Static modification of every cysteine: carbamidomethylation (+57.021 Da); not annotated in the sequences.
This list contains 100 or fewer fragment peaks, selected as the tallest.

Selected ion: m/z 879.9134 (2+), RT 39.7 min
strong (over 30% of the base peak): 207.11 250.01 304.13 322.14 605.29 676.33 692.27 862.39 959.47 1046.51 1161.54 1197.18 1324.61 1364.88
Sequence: SFSLYDALADASEQNK - probable, 90%
Elemental formula: C76H115N19O29; Precursor error: +0.8 ppm; Explained intensity: 75%; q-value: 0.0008; Termini: one end was not made by the enzyme
Labelled peaks:
- y5, 605.29
- y6 +A, 676.33
- y8 +AD, 862.39
- y10 +AL, 1046.51
- y11 +D, 1161.54
- y12 +Y, 1324.61
- b3 +SFS, 322.14
- b3-H2O, 304.13
- a2, 207.11

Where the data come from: The digest was prepared with trypsin. The spectra were recorded with HCD fragmentation.